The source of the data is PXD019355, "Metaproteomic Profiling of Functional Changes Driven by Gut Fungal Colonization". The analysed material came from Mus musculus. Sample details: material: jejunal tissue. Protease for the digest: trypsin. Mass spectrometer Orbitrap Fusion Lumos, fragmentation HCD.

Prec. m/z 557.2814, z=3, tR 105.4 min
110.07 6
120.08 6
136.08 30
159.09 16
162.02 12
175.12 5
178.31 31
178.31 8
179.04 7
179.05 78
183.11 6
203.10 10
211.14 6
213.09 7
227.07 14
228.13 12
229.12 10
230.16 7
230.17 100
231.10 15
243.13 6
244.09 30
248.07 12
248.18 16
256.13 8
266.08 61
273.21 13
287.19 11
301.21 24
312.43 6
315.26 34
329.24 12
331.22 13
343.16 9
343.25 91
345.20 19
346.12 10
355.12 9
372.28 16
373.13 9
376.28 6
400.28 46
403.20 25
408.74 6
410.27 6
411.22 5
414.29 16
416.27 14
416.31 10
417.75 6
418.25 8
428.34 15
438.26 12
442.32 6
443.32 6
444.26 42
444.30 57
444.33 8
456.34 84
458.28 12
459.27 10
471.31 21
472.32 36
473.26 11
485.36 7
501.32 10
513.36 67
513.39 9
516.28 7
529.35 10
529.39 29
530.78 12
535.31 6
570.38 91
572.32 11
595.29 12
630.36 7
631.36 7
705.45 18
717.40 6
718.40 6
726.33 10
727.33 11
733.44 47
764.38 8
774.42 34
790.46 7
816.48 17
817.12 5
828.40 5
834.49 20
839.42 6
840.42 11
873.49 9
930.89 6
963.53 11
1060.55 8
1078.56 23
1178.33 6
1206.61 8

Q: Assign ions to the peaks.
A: 179.05 -> y(1) | 266.08 -> y(2) | 287.19 -> b(1) | 400.28 -> b(2) | 513.36 -> b(3) | 570.38 -> b(4) | 733.44 -> b(5) | 834.49 -> b(6) | 963.53 -> b(7) | 1078.56 -> b(8) | 1206.61 -> b(9) | 248.07 -> y(2)-H2O | 816.48 -> b(6)-H2O | 1060.55 -> b(8)-H2O | 372.28 -> a(2) | 485.36 -> a(3) | 705.45 -> a(5) | 343.16 -> internal DQV | 346.12 -> internal TED | 355.12 -> internal EDQ-H2O | 373.13 -> internal EDQ | 136.08 -> imm(Y) | 230.17 -> cleaved tag

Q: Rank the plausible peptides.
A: [+229.1629]-GILGYTEDQVVSC[+57.0215], almost certain